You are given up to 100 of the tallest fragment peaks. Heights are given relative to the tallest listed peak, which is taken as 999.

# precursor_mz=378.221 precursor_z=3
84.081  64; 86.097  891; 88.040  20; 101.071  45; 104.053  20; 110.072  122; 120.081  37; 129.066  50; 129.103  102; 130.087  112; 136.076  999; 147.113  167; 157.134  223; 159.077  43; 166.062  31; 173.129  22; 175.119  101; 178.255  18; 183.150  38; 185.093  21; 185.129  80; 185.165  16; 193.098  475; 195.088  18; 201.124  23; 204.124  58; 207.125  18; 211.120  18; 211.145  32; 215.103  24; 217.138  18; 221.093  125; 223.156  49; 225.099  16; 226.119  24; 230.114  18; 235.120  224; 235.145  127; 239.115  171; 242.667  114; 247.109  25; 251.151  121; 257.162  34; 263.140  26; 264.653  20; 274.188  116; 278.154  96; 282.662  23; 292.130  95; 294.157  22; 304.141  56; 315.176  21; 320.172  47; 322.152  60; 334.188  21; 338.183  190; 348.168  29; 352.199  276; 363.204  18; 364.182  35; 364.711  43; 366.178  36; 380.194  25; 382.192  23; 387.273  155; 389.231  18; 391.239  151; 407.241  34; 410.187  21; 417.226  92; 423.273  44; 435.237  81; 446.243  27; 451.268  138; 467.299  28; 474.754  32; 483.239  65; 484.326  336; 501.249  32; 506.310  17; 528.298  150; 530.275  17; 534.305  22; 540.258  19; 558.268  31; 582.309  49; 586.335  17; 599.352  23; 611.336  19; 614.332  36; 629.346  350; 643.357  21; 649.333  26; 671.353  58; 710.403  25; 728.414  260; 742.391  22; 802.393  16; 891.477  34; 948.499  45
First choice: PHSIVDPLVR
Match confidence: 99%
Runners-up: none
Chemical formula: C51H85N15O14 | Monoisotopic mass: 1131.6400 Da | Intensity explained: 32% | Protein's organism: Homo sapiens | Precursor neutral mass: 1131.641 Da | Residues the ladder does not order: P1-H2
Fragment assignments: L/I immonium (86.097); y4 (484.326); b2 (235.120); HSI internal (338.183); y3 (387.273); H immonium (110.072); y2 (274.188); y4++ (242.667); y1 (175.119); b4-H2O (417.226); b4 (435.237); b3 (322.152); b3-H2O (304.141); HSI-H2O internal (320.172); y2-NH3 (257.162); a4 (407.241); y4-NH3 (467.299); b6 (649.333); y5 (599.352); b5 (534.305); a3 (294.157); D immonium (88.040); a2 (207.125); a5 (506.310)

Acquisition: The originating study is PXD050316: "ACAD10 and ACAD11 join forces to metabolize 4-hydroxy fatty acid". Material from Homo sapiens was analysed. Proteins were cut into peptides with trypsin. The fragmentation method was HCD, and the measurements were made on Orbitrap Fusion Lumos.